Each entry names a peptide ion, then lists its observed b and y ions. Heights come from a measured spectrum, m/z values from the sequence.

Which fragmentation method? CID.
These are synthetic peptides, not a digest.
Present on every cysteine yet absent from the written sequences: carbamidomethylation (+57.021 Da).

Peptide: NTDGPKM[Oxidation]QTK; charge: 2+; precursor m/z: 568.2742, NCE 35
mz=216.098, intensity=21, ion=b2 / mz=248.160, intensity=6, ion=y2 / mz=307.151, intensity=1, ion=b6 2+ / mz=326.178, intensity=2, ion=y5 2+ / mz=331.125, intensity=10, ion=b3 /
mz=374.705, intensity=2, ion=y6 2+ / mz=376.219, intensity=4, ion=y3 / mz=380.668, intensity=1, ion=b7 2+ / mz=388.146, intensity=4, ion=b4 / mz=403.215, intensity=100, ion=y7 2+ /
mz=444.698, intensity=2, ion=b8 2+ / mz=460.729, intensity=29, ion=y8 2+ / mz=485.199, intensity=4, ion=b5 / mz=495.221, intensity=7, ion=b9 2+ / mz=511.253, intensity=29, ion=y9 2+ /
mz=523.254, intensity=15, ion=y4 / mz=613.294, intensity=4, ion=b6 / mz=651.349, intensity=3, ion=y5 / mz=748.402, intensity=15, ion=y6 / mz=760.329, intensity=2, ion=b7 /
mz=805.424, intensity=64, ion=y7 / mz=888.388, intensity=7, ion=b8 / mz=920.451, intensity=23, ion=y8 / mz=989.436, intensity=10, ion=b9 / mz=1021.498, intensity=1, ion=y9

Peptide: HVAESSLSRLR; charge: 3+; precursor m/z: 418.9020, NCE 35
mz=119.071, intensity=1, ion=b2 2+ / mz=175.119, intensity=6, ion=y1 / mz=219.111, intensity=1, ion=b4 2+ / mz=222.656, intensity=1, ion=y3 2+ / mz=237.135, intensity=13, ion=b2 /
mz=266.172, intensity=1, ion=y4 2+ / mz=288.203, intensity=2, ion=y2 / mz=306.143, intensity=1, ion=b6 2+ / mz=308.172, intensity=1, ion=b3 / mz=322.714, intensity=1, ion=y5 2+ /
mz=366.230, intensity=2, ion=y6 2+ / mz=409.746, intensity=12, ion=y7 2+ / mz=437.214, intensity=2, ion=b4 / mz=444.304, intensity=2, ion=y3 / mz=474.267, intensity=3, ion=y8 2+ /
mz=484.251, intensity=2, ion=b9 2+ / mz=509.786, intensity=100, ion=y9 2+ / mz=524.246, intensity=1, ion=b5 / mz=531.336, intensity=2, ion=y4 / mz=540.793, intensity=5, ion=b10 2+ /
mz=559.320, intensity=25, ion=y10 2+ / mz=611.278, intensity=1, ion=b6 / mz=644.420, intensity=1, ion=y5 / mz=724.362, intensity=1, ion=b7 / mz=731.452, intensity=1, ion=y6 /
mz=811.394, intensity=1, ion=b8 / mz=818.484, intensity=1, ion=y7 / mz=947.527, intensity=1, ion=y8 / mz=967.496, intensity=1, ion=b9 / mz=1080.580, intensity=1, ion=b10

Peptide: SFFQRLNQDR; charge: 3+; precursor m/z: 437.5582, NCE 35
mz=175.119, intensity=1, ion=y1 / mz=209.606, intensity=1, ion=y3 2+ / mz=235.108, intensity=10, ion=b2 / mz=266.627, intensity=1, ion=y4 2+ / mz=290.146, intensity=1, ion=y2 /
mz=323.169, intensity=1, ion=y5 2+ / mz=333.672, intensity=1, ion=b5 2+ / mz=382.176, intensity=1, ion=b3 / mz=390.214, intensity=1, ion=b6 2+ / mz=401.220, intensity=3, ion=y6 2+ /
mz=418.204, intensity=1, ion=y3 / mz=447.235, intensity=1, ion=b7 2+ / mz=465.249, intensity=6, ion=y7 2+ / mz=510.235, intensity=1, ion=b4 / mz=511.264, intensity=1, ion=b8 2+ /
mz=532.247, intensity=1, ion=y4 / mz=538.783, intensity=100, ion=y8 2+ / mz=612.318, intensity=1, ion=y9 2+ / mz=645.331, intensity=1, ion=y5 / mz=666.336, intensity=1, ion=b5 /
mz=779.420, intensity=1, ion=b6 / mz=893.463, intensity=1, ion=b7 / mz=1021.521, intensity=1, ion=b8

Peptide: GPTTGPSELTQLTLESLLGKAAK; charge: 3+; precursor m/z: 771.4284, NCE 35
mz=256.129, intensity=2, ion=b3 / mz=289.187, intensity=1, ion=y3 / mz=294.197, intensity=1, ion=y6 2+ / mz=357.177, intensity=4, ion=b4 / mz=394.255, intensity=1, ion=y8 2+ /
mz=414.198, intensity=5, ion=b5 / mz=417.282, intensity=1, ion=y4 / mz=458.777, intensity=1, ion=y9 2+ / mz=474.303, intensity=4, ion=y5 / mz=511.251, intensity=2, ion=b6 /
mz=515.319, intensity=1, ion=y10 2+ / mz=565.843, intensity=2, ion=y11 2+ / mz=587.388, intensity=3, ion=y6 / mz=598.283, intensity=1, ion=b7 / mz=622.385, intensity=4, ion=y12 2+ /
mz=686.414, intensity=11, ion=y13 2+ / mz=700.472, intensity=7, ion=y7 / mz=727.326, intensity=4, ion=b8 / mz=736.938, intensity=9, ion=y14 2+ / mz=787.504, intensity=4, ion=y8 /
mz=840.410, intensity=2, ion=b9 / mz=858.001, intensity=6, ion=y16 2+ / mz=901.517, intensity=4, ion=y17 2+ / mz=916.546, intensity=5, ion=y9 / mz=941.457, intensity=4, ion=b10 /
mz=950.044, intensity=100, ion=y18 2+ / mz=978.554, intensity=92, ion=y19 2+ / mz=1012.549, intensity=1, ion=b20 2+ / mz=1029.078, intensity=61, ion=y20 2+ / mz=1029.630, intensity=61, ion=y10 /
mz=1079.602, intensity=25, ion=y21 2+ / mz=1083.586, intensity=2, ion=b22 2+ / mz=1130.678, intensity=2, ion=y11 / mz=1243.762, intensity=1, ion=y12 / mz=1283.648, intensity=1, ion=b13 /
mz=1371.821, intensity=1, ion=y13 / mz=1525.774, intensity=1, ion=b15 / mz=1585.952, intensity=1, ion=y15 / mz=1612.807, intensity=1, ion=b16 / mz=1714.995, intensity=1, ion=y16 /
mz=1725.891, intensity=1, ion=b17

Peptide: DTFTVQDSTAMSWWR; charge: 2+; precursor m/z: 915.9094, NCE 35
mz=361.198, intensity=22, ion=y2 / mz=364.150, intensity=3, ion=b3 / mz=465.198, intensity=8, ion=b4 / mz=469.221, intensity=2, ion=y7 2+ / mz=547.278, intensity=41, ion=y3 /
mz=564.266, intensity=9, ion=b5 / mz=570.251, intensity=4, ion=y9 2+ / mz=634.280, intensity=100, ion=y10 2+ / mz=634.310, intensity=100, ion=y4 / mz=692.325, intensity=6, ion=b6 /
mz=734.338, intensity=8, ion=y12 2+ / mz=765.350, intensity=78, ion=y5 / mz=807.872, intensity=25, ion=y13 2+ / mz=836.387, intensity=22, ion=y6 / mz=858.396, intensity=9, ion=y14 2+ /
mz=894.384, intensity=11, ion=b8 / mz=937.435, intensity=17, ion=y7 / mz=995.432, intensity=6, ion=b9 / mz=1024.467, intensity=30, ion=y8 / mz=1066.469, intensity=20, ion=b10 /
mz=1139.494, intensity=49, ion=y9 / mz=1197.509, intensity=36, ion=b11 / mz=1267.552, intensity=85, ion=y10 / mz=1284.541, intensity=13, ion=b12 / mz=1366.621, intensity=13, ion=y11 /
mz=1467.669, intensity=7, ion=y12 / mz=1470.621, intensity=6, ion=b13 / mz=1614.737, intensity=1, ion=y13 / mz=1656.700, intensity=9, ion=b14

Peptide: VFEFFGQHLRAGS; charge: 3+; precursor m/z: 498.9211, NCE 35
mz=163.071, intensity=1, ion=y2 / mz=234.108, intensity=1, ion=y3 / mz=247.144, intensity=19, ion=b2 / mz=320.680, intensity=1, ion=y6 2+ / mz=376.187, intensity=4, ion=b3 /
mz=384.709, intensity=1, ion=y7 2+ / mz=390.210, intensity=1, ion=y4 / mz=413.220, intensity=5, ion=y8 2+ / mz=486.754, intensity=9, ion=y9 2+ / mz=503.294, intensity=1, ion=y5 /
mz=523.255, intensity=1, ion=b4 / mz=553.277, intensity=1, ion=b9 2+ / mz=560.288, intensity=23, ion=y10 2+ / mz=624.810, intensity=100, ion=y11 2+ / mz=631.327, intensity=1, ion=b10 2+ /
mz=640.353, intensity=1, ion=y6 / mz=670.324, intensity=1, ion=b5 / mz=695.357, intensity=1, ion=b12 2+ / mz=698.344, intensity=29, ion=y12 2+ / mz=727.345, intensity=1, ion=b6 /
mz=768.411, intensity=1, ion=y7 / mz=825.433, intensity=1, ion=y8 / mz=855.404, intensity=1, ion=b7 / mz=972.501, intensity=1, ion=y9 / mz=1119.569, intensity=1, ion=y10

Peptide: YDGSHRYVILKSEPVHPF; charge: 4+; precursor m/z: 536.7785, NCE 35
mz=166.086, intensity=3, ion=y1 / mz=239.442, intensity=1, ion=b6 3+ / mz=250.137, intensity=1, ion=y4 2+ / mz=263.139, intensity=53, ion=y2 / mz=279.098, intensity=11, ion=b2 /
mz=298.663, intensity=8, ion=y5 2+ / mz=314.168, intensity=1, ion=y8 3+ / mz=326.819, intensity=1, ion=b8 3+ / mz=336.119, intensity=2, ion=b3 / mz=358.659, intensity=3, ion=b6 2+ /
mz=363.184, intensity=1, ion=y6 2+ / mz=364.514, intensity=1, ion=b9 3+ / mz=389.557, intensity=1, ion=y10 3+ / mz=400.198, intensity=3, ion=y3 / mz=402.208, intensity=1, ion=b10 3+ /
mz=406.701, intensity=2, ion=y7 2+ / mz=423.151, intensity=2, ion=b4 / mz=440.191, intensity=8, ion=b7 2+ / mz=444.907, intensity=2, ion=b11 3+ / mz=470.748, intensity=4, ion=y8 2+ /
mz=473.917, intensity=4, ion=b12 3+ / mz=476.934, intensity=6, ion=y12 3+ / mz=489.725, intensity=18, ion=b8 2+ / mz=499.266, intensity=8, ion=y4 / mz=516.932, intensity=28, ion=b13 3+ /
mz=527.290, intensity=11, ion=y9 2+ / mz=528.968, intensity=11, ion=y13 3+ / mz=546.267, intensity=14, ion=b9 2+ / mz=549.283, intensity=1, ion=b14 3+ / mz=560.210, intensity=2, ion=b5 /
mz=574.654, intensity=13, ion=y14 3+ / mz=583.832, intensity=9, ion=y10 2+ / mz=596.319, intensity=31, ion=y5 / mz=602.809, intensity=24, ion=b10 2+ / mz=603.665, intensity=12, ion=y15 3+ /
mz=622.672, intensity=100, ion=y16 3+ / mz=627.992, intensity=46, ion=b16 3+ / mz=633.366, intensity=8, ion=y11 2+ / mz=660.343, intensity=6, ion=b17 3+ / mz=661.015, intensity=38, ion=y17 3+ /
mz=666.857, intensity=26, ion=b11 2+ / mz=710.373, intensity=2, ion=b12 2+ / mz=714.898, intensity=8, ion=y12 2+ / mz=716.311, intensity=2, ion=b6 / mz=725.362, intensity=4, ion=y6 /
mz=774.894, intensity=3, ion=b13 2+ / mz=812.394, intensity=13, ion=y7 / mz=823.420, intensity=1, ion=b14 2+ / mz=872.954, intensity=19, ion=b15 2+ / mz=879.374, intensity=1, ion=b7 /
mz=933.505, intensity=1, ion=y16 2+ / mz=940.489, intensity=2, ion=y8 / mz=941.484, intensity=2, ion=b16 2+ / mz=978.443, intensity=2, ion=b8 / mz=991.018, intensity=1, ion=y17 2+ /
mz=1053.573, intensity=1, ion=y9 / mz=1091.527, intensity=2, ion=b9 / mz=1166.657, intensity=1, ion=y10 / mz=1204.611, intensity=2, ion=b10 / mz=1332.706, intensity=1, ion=b11

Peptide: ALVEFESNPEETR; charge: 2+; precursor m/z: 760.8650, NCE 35
mz=276.167, intensity=9, ion=y2 / mz=284.197, intensity=6, ion=b3 / mz=405.209, intensity=8, ion=y3 / mz=413.239, intensity=9, ion=b4 / mz=534.252, intensity=4, ion=y4 /
mz=554.749, intensity=4, ion=y9 2+ / mz=560.308, intensity=13, ion=b5 / mz=619.270, intensity=4, ion=y10 2+ / mz=631.305, intensity=100, ion=y5 / mz=668.804, intensity=34, ion=y11 2+ /
mz=689.350, intensity=29, ion=b6 / mz=745.348, intensity=40, ion=y6 / mz=776.383, intensity=15, ion=b7 / mz=832.380, intensity=50, ion=y7 / mz=890.425, intensity=35, ion=b8 /
mz=961.422, intensity=40, ion=y8 / mz=987.478, intensity=2, ion=b9 / mz=1108.491, intensity=43, ion=y9 / mz=1116.521, intensity=7, ion=b10 / mz=1237.533, intensity=25, ion=y10 /
mz=1245.563, intensity=12, ion=b11 / mz=1336.602, intensity=3, ion=y11 / mz=1346.611, intensity=3, ion=b12

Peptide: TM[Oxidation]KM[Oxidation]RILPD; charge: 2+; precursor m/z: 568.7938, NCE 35
mz=231.098, intensity=70, ion=y2 / mz=249.090, intensity=5, ion=b2 / mz=307.187, intensity=1, ion=y5 2+ / mz=340.665, intensity=1, ion=b5 2+ / mz=344.182, intensity=7, ion=y3 /
mz=377.185, intensity=2, ion=b3 / mz=380.705, intensity=1, ion=y6 2+ / mz=397.207, intensity=2, ion=b6 2+ / mz=444.752, intensity=10, ion=y7 2+ / mz=453.749, intensity=37, ion=b7 2+ /
mz=457.266, intensity=1, ion=y4 / mz=502.275, intensity=22, ion=b8 2+ / mz=518.270, intensity=2, ion=y8 2+ / mz=524.221, intensity=2, ion=b4 / mz=613.367, intensity=4, ion=y5 /
mz=680.322, intensity=2, ion=b5 / mz=760.402, intensity=6, ion=y6 / mz=793.406, intensity=9, ion=b6 / mz=888.497, intensity=9, ion=y7 / mz=906.490, intensity=100, ion=b7 /
mz=1003.543, intensity=1, ion=b8 / mz=1035.533, intensity=1, ion=y8

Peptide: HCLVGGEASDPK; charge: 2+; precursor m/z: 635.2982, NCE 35
mz=244.166, intensity=40, ion=y2 / mz=298.097, intensity=13, ion=b2 / mz=352.167, intensity=1, ion=y7 2+ / mz=359.193, intensity=1, ion=y3 / mz=377.171, intensity=1, ion=b7 2+ /
mz=411.181, intensity=5, ion=b3 / mz=430.211, intensity=1, ion=y9 2+ / mz=446.225, intensity=1, ion=y4 / mz=456.206, intensity=1, ion=b9 2+ / mz=510.249, intensity=10, ion=b4 /
mz=513.719, intensity=1, ion=b10 2+ / mz=517.262, intensity=5, ion=y5 / mz=562.245, intensity=1, ion=b11 2+ / mz=566.769, intensity=7, ion=y11 2+ / mz=567.271, intensity=7, ion=b5 /
mz=624.292, intensity=1, ion=b6 / mz=646.304, intensity=1, ion=y6 / mz=703.326, intensity=3, ion=y7 / mz=753.335, intensity=4, ion=b7 / mz=760.347, intensity=18, ion=y8 /
mz=824.372, intensity=3, ion=b8 / mz=859.416, intensity=15, ion=y9 / mz=911.404, intensity=2, ion=b9 / mz=972.500, intensity=22, ion=y10 / mz=1026.431, intensity=100, ion=b10 /
mz=1123.484, intensity=1, ion=b11 / mz=1132.530, intensity=9, ion=y11

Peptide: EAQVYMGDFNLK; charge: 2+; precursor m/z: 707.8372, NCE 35
mz=201.087, intensity=1, ion=b2 / mz=260.197, intensity=2, ion=y2 / mz=329.146, intensity=11, ion=b3 / mz=347.182, intensity=1, ion=y6 2+ / mz=374.240, intensity=6, ion=y3 /
mz=412.702, intensity=1, ion=y7 2+ / mz=428.214, intensity=13, ion=b4 / mz=494.234, intensity=1, ion=y8 2+ / mz=521.308, intensity=8, ion=y4 / mz=543.768, intensity=1, ion=y9 2+ /
mz=591.277, intensity=16, ion=b5 / mz=607.797, intensity=11, ion=y10 2+ / mz=636.335, intensity=10, ion=y5 / mz=643.316, intensity=2, ion=y11 2+ / mz=693.357, intensity=70, ion=y6 /
mz=722.318, intensity=15, ion=b6 / mz=779.339, intensity=4, ion=b7 / mz=824.397, intensity=69, ion=y7 / mz=894.366, intensity=3, ion=b8 / mz=987.460, intensity=100, ion=y8 /
mz=1041.435, intensity=4, ion=b9 / mz=1086.529, intensity=25, ion=y9 / mz=1155.478, intensity=2, ion=b10 / mz=1214.587, intensity=2, ion=y10 / mz=1268.562, intensity=6, ion=b11 /
mz=1285.625, intensity=1, ion=y11

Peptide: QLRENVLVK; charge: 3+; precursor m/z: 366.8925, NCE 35
mz=147.113, intensity=30, ion=y1 / mz=180.136, intensity=9, ion=y3 2+ / mz=229.670, intensity=7, ion=y4 2+ / mz=242.150, intensity=4, ion=b2 / mz=246.181, intensity=56, ion=y2 /
mz=264.150, intensity=1, ion=b4 2+ / mz=286.692, intensity=3, ion=y5 2+ / mz=321.172, intensity=4, ion=b5 2+ / mz=351.213, intensity=1, ion=y6 2+ / mz=359.265, intensity=100, ion=y3 /
mz=427.248, intensity=8, ion=b7 2+ / mz=429.264, intensity=21, ion=y7 2+ / mz=458.334, intensity=14, ion=y4 / mz=476.782, intensity=39, ion=b8 2+ / mz=485.806, intensity=20, ion=y8 2+ /
mz=527.294, intensity=1, ion=b4 / mz=572.377, intensity=3, ion=y5 / mz=641.337, intensity=2, ion=b5 / mz=701.419, intensity=1, ion=y6 / mz=740.405, intensity=2, ion=b6 /
mz=853.489, intensity=1, ion=b7

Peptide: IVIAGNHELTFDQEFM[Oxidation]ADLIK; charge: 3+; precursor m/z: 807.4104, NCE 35
mz=260.197, intensity=4, ion=y2 / mz=326.244, intensity=2, ion=b3 / mz=353.206, intensity=1, ion=b7 2+ / mz=353.694, intensity=1, ion=y6 2+ / mz=373.281, intensity=8, ion=y3 /
mz=397.281, intensity=3, ion=b4 / mz=417.727, intensity=2, ion=b8 2+ / mz=427.228, intensity=7, ion=y7 2+ / mz=454.302, intensity=2, ion=b5 / mz=474.269, intensity=2, ion=b9 2+ /
mz=488.308, intensity=14, ion=y4 / mz=491.749, intensity=6, ion=y8 2+ / mz=524.793, intensity=5, ion=b10 2+ / mz=555.779, intensity=9, ion=y9 2+ / mz=559.345, intensity=17, ion=y5 /
mz=568.345, intensity=2, ion=b6 / mz=598.327, intensity=5, ion=b11 2+ / mz=613.292, intensity=8, ion=y10 2+ / mz=655.841, intensity=20, ion=b12 2+ / mz=686.826, intensity=14, ion=y11 2+ /
mz=705.404, intensity=6, ion=b7 / mz=706.380, intensity=23, ion=y6 / mz=719.870, intensity=26, ion=b13 2+ / mz=737.350, intensity=20, ion=y12 2+ / mz=784.391, intensity=78, ion=b14 2+ /
mz=834.447, intensity=4, ion=b8 / mz=853.449, intensity=61, ion=y7 / mz=857.925, intensity=12, ion=b15 2+ / mz=858.413, intensity=12, ion=y14 2+ / mz=931.443, intensity=19, ion=b16 2+ /
mz=947.531, intensity=28, ion=b9 / mz=966.962, intensity=11, ion=b17 2+ / mz=982.491, intensity=30, ion=y8 / mz=1012.475, intensity=21, ion=y17 2+ / mz=1024.475, intensity=27, ion=b18 2+ /
mz=1047.994, intensity=20, ion=y18 2+ / mz=1048.579, intensity=37, ion=b10 / mz=1081.017, intensity=48, ion=b19 2+ / mz=1104.536, intensity=76, ion=y19 2+ / mz=1110.550, intensity=11, ion=y9 /
mz=1137.559, intensity=100, ion=b20 2+ / mz=1154.070, intensity=3, ion=y20 2+ / mz=1195.647, intensity=15, ion=b11 / mz=1225.577, intensity=13, ion=y10 / mz=1310.674, intensity=11, ion=b12 /
mz=1372.645, intensity=2, ion=y11 / mz=1438.733, intensity=5, ion=b13 / mz=1473.693, intensity=1, ion=y12 / mz=1567.775, intensity=2, ion=b14 / mz=1714.844, intensity=1, ion=b15 /
mz=1715.820, intensity=1, ion=y14

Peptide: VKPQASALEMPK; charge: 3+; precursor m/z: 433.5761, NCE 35
mz=147.113, intensity=1, ion=y1 / mz=188.107, intensity=1, ion=y3 2+ / mz=227.145, intensity=4, ion=b4 2+ / mz=228.171, intensity=15, ion=b2 / mz=244.166, intensity=10, ion=y2 /
mz=252.628, intensity=2, ion=y4 2+ / mz=262.663, intensity=7, ion=b5 2+ / mz=306.179, intensity=9, ion=b6 2+ / mz=309.170, intensity=27, ion=y5 2+ / mz=325.223, intensity=2, ion=b3 /
mz=341.698, intensity=20, ion=b7 2+ / mz=344.689, intensity=15, ion=y6 2+ / mz=375.206, intensity=21, ion=y3 / mz=388.205, intensity=20, ion=y7 2+ / mz=398.240, intensity=16, ion=b8 2+ /
mz=453.282, intensity=7, ion=b4 / mz=462.761, intensity=4, ion=b9 2+ / mz=504.249, intensity=61, ion=y4 / mz=524.319, intensity=11, ion=b5 / mz=528.281, intensity=9, ion=b10 2+ /
mz=536.279, intensity=100, ion=y10 2+ / mz=600.326, intensity=26, ion=y11 2+ / mz=611.351, intensity=8, ion=b6 / mz=617.333, intensity=61, ion=y5 / mz=682.388, intensity=22, ion=b7 /
mz=688.370, intensity=37, ion=y6 / mz=775.402, intensity=10, ion=y7 / mz=795.472, intensity=3, ion=b8 / mz=846.439, intensity=2, ion=y8 / mz=924.515, intensity=1, ion=b9 /
mz=974.498, intensity=1, ion=y9 / mz=1055.555, intensity=1, ion=b10